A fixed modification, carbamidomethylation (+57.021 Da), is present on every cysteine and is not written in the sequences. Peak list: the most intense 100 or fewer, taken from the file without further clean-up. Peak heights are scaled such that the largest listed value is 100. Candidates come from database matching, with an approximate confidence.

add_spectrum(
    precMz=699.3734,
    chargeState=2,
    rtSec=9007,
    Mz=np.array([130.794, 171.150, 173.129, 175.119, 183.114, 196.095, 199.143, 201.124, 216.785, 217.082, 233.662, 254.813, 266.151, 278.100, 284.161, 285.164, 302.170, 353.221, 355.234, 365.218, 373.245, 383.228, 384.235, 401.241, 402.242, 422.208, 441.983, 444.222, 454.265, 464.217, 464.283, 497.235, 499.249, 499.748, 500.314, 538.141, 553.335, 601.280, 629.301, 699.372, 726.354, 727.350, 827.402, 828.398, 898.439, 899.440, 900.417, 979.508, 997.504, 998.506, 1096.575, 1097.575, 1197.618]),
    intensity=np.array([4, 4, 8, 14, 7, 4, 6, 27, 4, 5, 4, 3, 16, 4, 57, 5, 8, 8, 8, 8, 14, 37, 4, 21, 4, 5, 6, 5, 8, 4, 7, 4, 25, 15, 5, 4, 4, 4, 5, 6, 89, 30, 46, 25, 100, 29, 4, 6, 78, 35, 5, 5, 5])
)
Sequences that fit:
  VTTVVATPGQGPDR, 0.99
Modified residues: none | Elemental formula: C59H100N18O21 | Theoretical neutral mass: 1396.7310 Da | Matched intensity: 75% | Bond coverage: 9 of 13 | Precursor neutral mass: 1396.732 Da
Peaks accounted for: 175.119 y1, 444.222 y4, 629.301 y6, 726.354 y7, 827.402 y8, 898.439 y9, 997.504 y10, 1096.575 y11, 1197.618 y12, 201.124 b2, 302.170 b3, 401.241 b4, 500.314 b5, 979.508 y10-H2O, 183.114 b2-H2O, 284.161 b3-H2O, 383.228 b4-H2O, 553.335 b6-H2O, 173.129 a2, 373.245 a4, 699.372 p^2+, 171.150 int. VV-CO, 199.143 int. VV, 285.164 b3-H2O iso1, 402.242 b4 iso1, 899.440 y9 iso1, 998.506 y10 iso1, 1097.575 y11 iso1

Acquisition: Sample from Homo sapiens. The sample: extract: multidrug inhibitor bead kinase enrichment; method: 2 m monolithic silica-C18 column, Q Exactive. The sample was digested using trypsin. Fragmentation: HCD.